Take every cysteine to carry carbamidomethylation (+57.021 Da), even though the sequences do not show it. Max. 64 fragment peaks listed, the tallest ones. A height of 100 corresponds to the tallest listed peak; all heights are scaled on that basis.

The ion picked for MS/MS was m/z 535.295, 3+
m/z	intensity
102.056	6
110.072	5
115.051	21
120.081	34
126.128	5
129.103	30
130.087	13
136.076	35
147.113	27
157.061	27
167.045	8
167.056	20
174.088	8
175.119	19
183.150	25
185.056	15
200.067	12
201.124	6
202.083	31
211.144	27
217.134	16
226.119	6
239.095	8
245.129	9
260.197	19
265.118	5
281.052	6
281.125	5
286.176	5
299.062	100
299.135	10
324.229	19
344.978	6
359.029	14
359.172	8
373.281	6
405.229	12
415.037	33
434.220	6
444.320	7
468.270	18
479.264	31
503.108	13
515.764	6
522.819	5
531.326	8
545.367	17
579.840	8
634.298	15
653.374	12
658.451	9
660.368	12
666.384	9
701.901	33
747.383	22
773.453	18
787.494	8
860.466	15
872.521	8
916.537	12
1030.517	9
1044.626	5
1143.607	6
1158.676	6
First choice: SNPFNKEELTAILK
How sure: near certain
Other possibilities: nothing close
Elemental formula: C72H118N18O23 | Calculated mass: 1602.8617 Da | Explained intensity: 37% | Backbone bonds with an ion: 12 of 13 | Organism: Homo sapiens | Measured neutral mass: 1602.863 Da | Order taken from the database: S1-N2
Annotation: {"Imm-F": 120.08, "y12^2": 701.90, "b2": 202.08, "y1-H2O": 129.10, "y1": 147.11, "y2": 260.20, "y12^3": 468.27, "y5": 545.37, "b2-NH3": 185.06, "y1-NH3": 130.09, "y11^2": 653.37, "y8": 916.54, "b3": 299.14, "y6": 658.45, "y7": 787.49, "int. NPF": 359.17, "a2": 174.09, "y10^2": 579.84, "y4": 444.32, "y10": 1158.68, "y3": 373.28, "Imm-E": 102.06, "b3-H2O": 281.13, "y9^2": 522.82, "int. LTA": 286.18, "y9": 1044.63}

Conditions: Sample organism: Homo sapiens. The sample: material: bladder tissue; method: LC-MS/MS, Q Exactive HF. MS2 fragmentation method: HCD.